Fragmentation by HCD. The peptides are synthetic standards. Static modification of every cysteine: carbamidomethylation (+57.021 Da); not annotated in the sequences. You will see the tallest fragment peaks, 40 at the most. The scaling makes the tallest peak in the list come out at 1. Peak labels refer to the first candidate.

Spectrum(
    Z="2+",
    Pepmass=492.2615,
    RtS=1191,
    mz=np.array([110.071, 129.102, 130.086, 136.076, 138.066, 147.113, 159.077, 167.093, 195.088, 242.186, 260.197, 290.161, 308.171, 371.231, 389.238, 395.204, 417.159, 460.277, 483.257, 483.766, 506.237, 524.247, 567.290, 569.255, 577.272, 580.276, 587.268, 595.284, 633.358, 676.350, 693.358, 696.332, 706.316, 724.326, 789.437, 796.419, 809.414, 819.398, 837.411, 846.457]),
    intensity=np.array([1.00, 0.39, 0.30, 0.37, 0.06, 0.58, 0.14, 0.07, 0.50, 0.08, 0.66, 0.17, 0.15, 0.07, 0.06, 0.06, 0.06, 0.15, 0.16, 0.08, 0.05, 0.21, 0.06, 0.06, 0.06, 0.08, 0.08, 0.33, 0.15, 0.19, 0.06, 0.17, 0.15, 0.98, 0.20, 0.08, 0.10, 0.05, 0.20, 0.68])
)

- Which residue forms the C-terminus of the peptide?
  Lysine (K).

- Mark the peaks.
  y1 (147.11), y2 (260.20), y3 (389.24), y4 (460.28), y6 (676.35), y7 (789.44), y8 (846.46), b2 (195.09), b3 (308.17), b4 (395.20), b5 (524.25), b6 (595.28), b7 (724.33), b8 (837.41), y1-H2O (129.10), y1-NH3 (130.09), y2-H2O (242.19), y3-H2O (371.23), b3-H2O (290.16), b5-H2O (506.24), b6-H2O (577.27), b7-H2O (706.32), b8-H2O (819.40), a2 (167.09), a6 (567.29), a7 (696.33), a8 (809.41), parent-H2O++ (483.26), internal SEAE (417.16), imm H (110.07)

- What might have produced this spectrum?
  * HGLSEAELK: 99%

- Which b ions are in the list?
  b2, b3, b4, b5, b6, b7 and b8.

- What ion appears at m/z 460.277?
  mz=460.277; ion=y4; description=the last 4 residues (AELK), charge 1+

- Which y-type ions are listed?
  y1, y2, y3, y4, y6, y7 and y8.

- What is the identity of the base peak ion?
  The signal at m/z 110.071 is annotated imm H: the immonium ion of histidine.